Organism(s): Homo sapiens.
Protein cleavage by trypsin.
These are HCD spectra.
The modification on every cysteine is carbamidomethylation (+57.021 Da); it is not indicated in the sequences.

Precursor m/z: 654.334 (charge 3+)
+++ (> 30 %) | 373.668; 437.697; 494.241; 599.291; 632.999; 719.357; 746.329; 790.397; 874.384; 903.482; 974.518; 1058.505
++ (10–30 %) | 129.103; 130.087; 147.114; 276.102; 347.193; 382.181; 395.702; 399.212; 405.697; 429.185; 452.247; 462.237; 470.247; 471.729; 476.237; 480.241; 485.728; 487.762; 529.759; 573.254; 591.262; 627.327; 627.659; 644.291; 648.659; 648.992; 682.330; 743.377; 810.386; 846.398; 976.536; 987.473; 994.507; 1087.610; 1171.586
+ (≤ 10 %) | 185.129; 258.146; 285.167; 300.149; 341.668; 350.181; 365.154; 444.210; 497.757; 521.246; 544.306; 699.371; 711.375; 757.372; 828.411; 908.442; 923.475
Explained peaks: 147.114 (y1 +K) | 347.193 (y3 +AE) | 476.237 (y4 +E) | 591.262 (y5 +D) | 719.357 (y6 +K) | 790.397 (y7 +A) | 395.702 (y7^2+) | 903.482 (y8 +I) | 452.247 (y8^2+) | 974.518 (y9 +A) | 487.762 (y9^2+) | 1087.610 (y10 +L) | 544.306 (y10^2+) | 285.167 (b2 +RQ) | 399.212 (b3 +N) | 470.247 (b4 +A) | 599.291 (b5 +E) | 300.149 (b5^2+) | 746.329 (b6 +M(ox)) | 373.668 (b6^2+) | 874.384 (b7 +Q) | 437.697 (b7^2+) | 987.473 (b8 +L) | 494.241 (b8^2+) | 1058.505 (b9 +A) | 529.759 (b9^2+) | 1171.586 (b10 +I) | 743.377 (b13^2+ +AKD) | 129.103 (y1-18) | 130.087 (y1-17) | 258.146 (y2-18) | 573.254 (y5-18) | 382.181 (b3-17) | 682.330 (b6-64) | 365.154 (b6-17^2+) | 810.386 (b7-64) | 429.185 (b7-17^2+) | 923.475 (b8-64) | 485.728 (b8-17^2+) | 994.507 (b9-64) | 521.246 (b9-17^2+) | 632.999 (precursor-64^3+) | 648.659 (precursor-17^3+) | 185.129 (internal-LA) | 276.102 (internal-M(ox)Q) | 444.210 (internal-AKDE) | 648.992 (precursor-17^3+ iso1)
Top candidate: RQNAEM(ox)QLAIAKDEAEK (high)
Chemical formula: C80H137N25O30S
Backbone bonds with an ion: 14 of 16
Organism: Homo sapiens
Measured neutral mass: 1959.980 Da
Residues whose order the peaks leave open: R1-Q2, A15-E16